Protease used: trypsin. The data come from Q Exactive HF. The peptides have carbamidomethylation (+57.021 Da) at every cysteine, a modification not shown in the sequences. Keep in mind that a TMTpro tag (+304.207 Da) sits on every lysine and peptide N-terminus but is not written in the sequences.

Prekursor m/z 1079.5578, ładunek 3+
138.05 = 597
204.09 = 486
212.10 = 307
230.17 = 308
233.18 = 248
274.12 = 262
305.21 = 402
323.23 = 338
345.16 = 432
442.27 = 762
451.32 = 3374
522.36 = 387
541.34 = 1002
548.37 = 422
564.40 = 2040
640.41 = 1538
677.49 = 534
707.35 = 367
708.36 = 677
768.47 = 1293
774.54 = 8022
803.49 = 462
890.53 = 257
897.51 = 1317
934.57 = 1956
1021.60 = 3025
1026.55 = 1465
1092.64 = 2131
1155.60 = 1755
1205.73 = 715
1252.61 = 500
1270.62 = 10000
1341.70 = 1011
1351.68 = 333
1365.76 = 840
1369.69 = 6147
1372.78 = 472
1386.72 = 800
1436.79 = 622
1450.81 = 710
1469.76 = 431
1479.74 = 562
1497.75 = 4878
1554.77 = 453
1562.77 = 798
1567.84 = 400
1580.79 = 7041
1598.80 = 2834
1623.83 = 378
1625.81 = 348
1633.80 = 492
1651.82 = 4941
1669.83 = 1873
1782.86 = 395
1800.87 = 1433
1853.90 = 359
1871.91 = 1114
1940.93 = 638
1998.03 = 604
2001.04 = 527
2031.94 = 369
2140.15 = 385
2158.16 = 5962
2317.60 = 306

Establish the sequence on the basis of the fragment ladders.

The precursor m/z of 1079.5578 at charge 3+ translates to a neutral mass of 3235.652 Da.

Starting from water plus a proton (19.018), the y series reads from the C-terminus:
y1 451.32: +432.30 = K(+304.21)
y2 564.40: +113.08 = L/I
y3 677.49: +113.09 = L/I
y4 774.54: +97.05 = P
y5 934.57: +160.03 = C(+57.02)
y6 1021.60: +87.03 = S
y7 1092.64: +71.04 = A
y8 1205.73: +113.09 = L/I
y9 1365.76: +160.03 = C(+57.02)
y10 1436.79: +71.03 = A
y11 1567.84: +131.05 = M
MH+ - last y ion: 1668.82 = residues not identified by this step

Series: b; read from: N-terminus; start: a proton (1.007):
b1 442.27: +441.26 = H with the terminal +304.21
b2 541.34: +99.07 = V
b3 640.41: +99.07 = V
b4 768.47: +128.06 = Q
b5 897.51: +129.04 = E
b6 1026.55: +129.04 = E
b7 1155.60: +129.05 = E
b8 1270.62: +115.02 = D
b9 1369.69: +99.07 = V
b10 1497.75: +128.06 = Q
b11 1598.80: +101.05 = T
b12 1669.83: +71.03 = A
b13 1800.87: +131.04 = M
b14 1871.91: +71.04 = A
b15 2031.94: +160.03 = C(+57.02)

The spectrum matches HVVQEEEDVQTAMACLASCPLLK, whose calculated mass is 3235.654 Da. Caveat: nothing in these steps tells L from I.

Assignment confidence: 99%
Assignments: y1 451.32, y2 564.40, y3 677.49, y4 774.54, y5 934.57, y6 1021.60, y7 1092.64, y8 1205.73, y9 1365.76, y10 1436.79, y11 1567.84, b1 442.27, b2 541.34, b3 640.41, b4 768.47, b5 897.51, b6 1026.55, b7 1155.60, b8 1270.62, b9 1369.69, b10 1497.75, b11 1598.80, b12 1669.83, b13 1800.87, b14 1871.91, b15 2031.94, b8-H2O 1252.61, b9-H2O 1351.68, b10-H2O 1479.74, b11-H2O 1580.79, b12-H2O 1651.82, b13-H2O 1782.86, b14-H2O 1853.90, a9 1341.70, a10 1469.76, internal CL 274.12, internal ACL 345.16, tag ion 305.21